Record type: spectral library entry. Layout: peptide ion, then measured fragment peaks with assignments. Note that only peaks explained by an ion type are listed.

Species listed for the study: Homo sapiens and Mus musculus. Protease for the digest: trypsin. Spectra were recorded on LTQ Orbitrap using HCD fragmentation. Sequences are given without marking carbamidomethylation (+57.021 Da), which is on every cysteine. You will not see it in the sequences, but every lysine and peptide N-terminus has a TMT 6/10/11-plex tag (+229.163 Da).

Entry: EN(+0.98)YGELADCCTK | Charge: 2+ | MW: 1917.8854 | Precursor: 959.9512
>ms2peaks
133.04:4% = imm C(cam)
187.07:4% = int GE
230.17:100% = tag ion
331.22:19% = a1
350.13:4% = int YGE
359.21:24% = b1
376.28:29% = y1
474.24:93% = b2
477.32:14% = y2
609.31:12% = a3
637.30:20% = b3
637.35:10% = y3
694.32:28% = b4
795.37:39% = a5
797.38:32% = y4
823.37:68% = b5
908.45:12% = a6
912.41:16% = y5
936.45:22% = b6
983.45:13% = y6
1007.49:11% = b7
1096.53:9% = y7
1122.51:30% = b8
1282.59:5% = y9
1445.66:6% = y10
//
Certainty: 0.99